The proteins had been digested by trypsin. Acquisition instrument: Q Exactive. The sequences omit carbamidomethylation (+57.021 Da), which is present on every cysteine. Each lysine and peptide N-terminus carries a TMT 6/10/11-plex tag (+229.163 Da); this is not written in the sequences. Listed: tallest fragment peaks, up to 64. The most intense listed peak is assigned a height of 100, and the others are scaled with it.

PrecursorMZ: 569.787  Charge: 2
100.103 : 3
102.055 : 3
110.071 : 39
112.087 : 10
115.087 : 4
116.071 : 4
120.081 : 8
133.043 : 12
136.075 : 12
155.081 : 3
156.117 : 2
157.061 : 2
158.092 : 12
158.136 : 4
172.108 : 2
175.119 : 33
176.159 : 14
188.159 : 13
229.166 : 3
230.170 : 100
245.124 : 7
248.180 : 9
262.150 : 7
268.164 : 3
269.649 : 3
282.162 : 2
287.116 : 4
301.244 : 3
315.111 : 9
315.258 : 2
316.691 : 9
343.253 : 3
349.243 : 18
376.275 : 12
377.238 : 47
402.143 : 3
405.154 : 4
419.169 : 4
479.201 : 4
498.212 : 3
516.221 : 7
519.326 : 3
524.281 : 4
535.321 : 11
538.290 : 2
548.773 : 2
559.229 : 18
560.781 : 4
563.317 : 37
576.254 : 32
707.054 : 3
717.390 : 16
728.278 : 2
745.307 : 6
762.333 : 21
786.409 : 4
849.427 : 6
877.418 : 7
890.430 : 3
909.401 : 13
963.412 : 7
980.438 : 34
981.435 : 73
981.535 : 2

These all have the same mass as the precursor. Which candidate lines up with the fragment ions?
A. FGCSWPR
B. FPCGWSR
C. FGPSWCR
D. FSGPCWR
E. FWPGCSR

The answer is E. Count of matched b and y ions: 3 for A, 5 for B, 3 for C, 3 for D and 9 for E.

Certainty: firm, 99%
Fragment matches:
imm(R-NH3): 112.087
imm(F): 120.081
imm(C(cam)): 133.043
y1-NH3: 158.092
y1: 175.119
whole tag: 230.170
y2-NH3: 245.124
y2: 262.150
int PGC: 315.111
a1: 349.243
b1: 377.238
int PGCS: 402.143
y3-NH3: 405.154
y4: 479.201
a2: 535.321
y5-NH3: 559.229
parent-H2O^2: 560.781
b2: 563.317
y5: 576.254
b4: 717.390
y6-NH3: 745.307
y6: 762.333
a5: 849.427
b5: 877.418